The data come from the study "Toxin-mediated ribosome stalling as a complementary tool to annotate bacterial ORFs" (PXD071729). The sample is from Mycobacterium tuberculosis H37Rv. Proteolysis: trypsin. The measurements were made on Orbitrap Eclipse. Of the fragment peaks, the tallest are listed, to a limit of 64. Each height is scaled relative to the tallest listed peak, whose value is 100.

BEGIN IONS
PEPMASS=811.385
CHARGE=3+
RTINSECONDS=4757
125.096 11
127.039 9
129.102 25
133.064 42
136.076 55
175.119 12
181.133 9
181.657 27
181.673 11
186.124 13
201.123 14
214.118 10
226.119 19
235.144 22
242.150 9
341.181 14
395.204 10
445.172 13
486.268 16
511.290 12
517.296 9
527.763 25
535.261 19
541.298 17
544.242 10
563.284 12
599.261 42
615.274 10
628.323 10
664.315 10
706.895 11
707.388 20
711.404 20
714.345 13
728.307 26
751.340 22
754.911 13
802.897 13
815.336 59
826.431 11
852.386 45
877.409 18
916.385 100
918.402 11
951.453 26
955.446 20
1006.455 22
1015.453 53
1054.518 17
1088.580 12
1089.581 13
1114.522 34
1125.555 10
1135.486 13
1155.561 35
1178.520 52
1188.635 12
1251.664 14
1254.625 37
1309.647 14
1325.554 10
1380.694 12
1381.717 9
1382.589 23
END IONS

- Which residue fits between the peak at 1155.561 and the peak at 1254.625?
  Observed 99.064, residue mass 99.068, matched to valine (V).

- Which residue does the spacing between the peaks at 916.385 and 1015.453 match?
  Between the peaks lies a gap of 99.068, matching valine (V), for which the residue mass is 99.068.

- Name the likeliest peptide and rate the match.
  LSPSGVAVDSAGNVYVTSEGM[Oxidation]YGR
Certainty: 99%

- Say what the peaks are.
  916.385 (y(8)) | 815.336 (y(7)) | 136.076 (Y immonium) | 1015.453 (y(9)) | 1178.520 (y(10)) | 852.386 (y(8)-64) | 599.261 (y(5)) | 1254.625 (b(14)) | 1155.561 (b(13)) | 1114.522 (y(10)-64) | 951.453 (y(9)-64) | 728.307 (y(6)) | 751.340 (y(14)-18^2) | 711.404 (b(8)) | 535.261 (y(5)-64) | 541.298 (b(6)) | 341.181 (internal PSGV) | 201.123 (b(2)) | 186.124 (internal NV-28) | 175.119 (y(1)) | 511.290 (internal PSGVAV) | 826.431 (b(9)) | 214.118 (internal NV) | 395.204 (y(3))

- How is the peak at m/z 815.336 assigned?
  The m/z 815.336 peak is y(7), meaning the last 7 residues (SEGMYGR), charge 1+.

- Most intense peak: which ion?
  m/z 916.385 is assigned as y(8), that is, the last 8 residues (TSEGMYGR), charge 1+.

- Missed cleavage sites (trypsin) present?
  Count: 0.

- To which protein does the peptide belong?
  Serine/threonine-protein kinase PknD (pknD, P9WI79), residues 426 to 449.